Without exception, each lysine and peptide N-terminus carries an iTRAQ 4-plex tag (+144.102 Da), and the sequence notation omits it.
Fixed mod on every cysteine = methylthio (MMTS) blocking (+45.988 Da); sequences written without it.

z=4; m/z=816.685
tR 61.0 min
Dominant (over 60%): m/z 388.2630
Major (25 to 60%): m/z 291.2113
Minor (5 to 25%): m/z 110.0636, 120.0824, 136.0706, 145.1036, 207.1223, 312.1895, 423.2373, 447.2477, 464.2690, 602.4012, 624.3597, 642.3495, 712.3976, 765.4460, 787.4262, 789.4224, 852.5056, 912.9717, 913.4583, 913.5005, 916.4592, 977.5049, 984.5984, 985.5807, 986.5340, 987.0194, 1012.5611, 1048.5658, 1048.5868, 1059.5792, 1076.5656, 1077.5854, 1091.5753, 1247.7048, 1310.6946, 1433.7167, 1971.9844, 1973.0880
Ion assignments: 388.26 = y2, 291.21 = y1, 1971.98 = b16, 913.50 = b7-CH4SO, 464.27 = b2, 912.97 = b15^2, 602.40 = y4, 1310.69 = b10, 977.50 = b7, 852.51 = y6, 1091.58 = b18^2, 712.40 = b11^2, 423.24 = HIAT internal, 789.42 = b13-H2O^2, 447.25 = b2-NH3, 1076.57 = b8, 120.08 = imm. F
Proposed peptide: YRPPATM[+15.9949]VPHIATNDFPLTESYTIPK
Conf.: probable, 90%
Modifications: oxidation on M7; Elemental formula: C144[13C]6H231N35[15N]2O42S; Theoretical neutral mass: 3262.6940 Da; Cleavages seen: 12 of 25; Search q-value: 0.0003; Order taken from the database: Y1-R2, P3-M7, P9-H10, A12-D15, P17-L18, T19-E20, S21-Y22, T23-I24

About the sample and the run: The sample was obtained from Arabidopsis thaliana. Recorded for this sample: material: root; fraction: SCX fraction 48. The digestion used trypsin. Instrument | TripleTOF 5600.